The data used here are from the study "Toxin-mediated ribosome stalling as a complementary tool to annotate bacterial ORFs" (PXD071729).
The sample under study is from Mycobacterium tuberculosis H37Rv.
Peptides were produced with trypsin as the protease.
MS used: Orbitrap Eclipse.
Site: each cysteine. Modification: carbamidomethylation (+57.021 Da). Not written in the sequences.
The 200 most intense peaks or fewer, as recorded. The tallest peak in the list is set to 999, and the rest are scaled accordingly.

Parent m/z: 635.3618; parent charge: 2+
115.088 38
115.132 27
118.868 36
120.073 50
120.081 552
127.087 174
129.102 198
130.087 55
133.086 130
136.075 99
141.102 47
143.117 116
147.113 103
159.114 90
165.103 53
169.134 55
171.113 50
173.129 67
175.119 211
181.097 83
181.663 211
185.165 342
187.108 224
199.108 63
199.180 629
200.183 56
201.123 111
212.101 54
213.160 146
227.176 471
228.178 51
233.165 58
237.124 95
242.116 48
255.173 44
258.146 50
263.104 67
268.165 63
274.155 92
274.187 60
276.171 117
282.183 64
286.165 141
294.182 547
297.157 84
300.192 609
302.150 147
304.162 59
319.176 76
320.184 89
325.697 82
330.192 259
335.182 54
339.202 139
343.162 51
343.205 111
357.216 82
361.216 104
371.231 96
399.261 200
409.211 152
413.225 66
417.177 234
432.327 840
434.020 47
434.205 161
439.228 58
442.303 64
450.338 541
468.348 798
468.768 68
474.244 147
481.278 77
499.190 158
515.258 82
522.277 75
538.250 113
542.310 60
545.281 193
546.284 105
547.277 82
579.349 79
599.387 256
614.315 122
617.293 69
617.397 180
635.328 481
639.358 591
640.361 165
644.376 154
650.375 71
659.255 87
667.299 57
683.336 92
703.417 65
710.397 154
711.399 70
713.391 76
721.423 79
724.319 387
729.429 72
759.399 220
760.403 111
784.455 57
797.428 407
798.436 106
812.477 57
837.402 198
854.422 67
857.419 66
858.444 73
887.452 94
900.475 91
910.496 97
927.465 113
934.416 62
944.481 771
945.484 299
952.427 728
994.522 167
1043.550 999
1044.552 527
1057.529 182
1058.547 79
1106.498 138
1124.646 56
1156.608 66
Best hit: IIVGQDQLVER, 99%
Monoisotopic mass: 1268.7089 Da | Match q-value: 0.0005 | Protein: Chaperone MoxR1 (moxR1, Q79FN7) | Protein positions: 53-63 | Species: Mycobacterium tuberculosis | Residues the ladder does not order: Q7-V9
Fragment ions: 175.119 (y1), 304.162 (y2), 644.376 (y5), 759.399 (y6), 887.452 (y7), 944.481 (y8), 1043.550 (y9), 522.277 (y9 2+), 227.176 (b2), 199.180 (a2), 200.183 (a2 13C), 228.178 (b2 13C), 760.403 (y6 13C), 945.484 (y8 13C), 1044.552 (y9 13C)
Probable second peptide in the scan: VGTVVYAVADPNGIAGGGAGR (3+, m/z 634.34): 258.146 (b3), 357.216 (b4), 474.244 (y6), 545.281 (y7)